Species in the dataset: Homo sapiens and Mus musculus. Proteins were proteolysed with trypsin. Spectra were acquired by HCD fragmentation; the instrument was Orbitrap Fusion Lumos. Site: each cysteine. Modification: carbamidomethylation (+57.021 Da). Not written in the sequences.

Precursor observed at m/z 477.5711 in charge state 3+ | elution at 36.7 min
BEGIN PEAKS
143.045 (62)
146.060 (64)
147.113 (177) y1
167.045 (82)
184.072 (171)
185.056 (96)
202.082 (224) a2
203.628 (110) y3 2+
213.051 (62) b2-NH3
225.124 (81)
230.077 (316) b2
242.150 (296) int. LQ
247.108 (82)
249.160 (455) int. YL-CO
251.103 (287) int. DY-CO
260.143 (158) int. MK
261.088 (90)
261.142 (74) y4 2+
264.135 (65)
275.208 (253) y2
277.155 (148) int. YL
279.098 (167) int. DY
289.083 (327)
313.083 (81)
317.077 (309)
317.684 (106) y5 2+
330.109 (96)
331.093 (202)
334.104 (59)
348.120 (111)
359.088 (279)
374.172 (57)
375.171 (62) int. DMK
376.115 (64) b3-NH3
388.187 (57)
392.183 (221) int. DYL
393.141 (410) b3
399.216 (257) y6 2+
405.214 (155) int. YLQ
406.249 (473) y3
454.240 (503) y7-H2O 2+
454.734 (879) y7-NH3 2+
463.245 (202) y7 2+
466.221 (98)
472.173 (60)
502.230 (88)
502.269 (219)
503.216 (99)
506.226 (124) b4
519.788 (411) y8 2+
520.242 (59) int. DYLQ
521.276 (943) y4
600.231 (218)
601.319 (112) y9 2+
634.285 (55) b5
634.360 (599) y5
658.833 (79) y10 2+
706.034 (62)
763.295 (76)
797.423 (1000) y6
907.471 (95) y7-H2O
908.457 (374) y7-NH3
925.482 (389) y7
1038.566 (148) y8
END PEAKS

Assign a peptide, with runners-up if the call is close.
NDYLQYLDMKK (prob. 0.99)

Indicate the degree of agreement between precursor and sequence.
Computed m/z 477.5710, giving +0.2 ppm error.

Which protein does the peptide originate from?
Little elongation complex subunit 2 (ICE2, Q659A1, Homo sapiens), residues 130 to 140.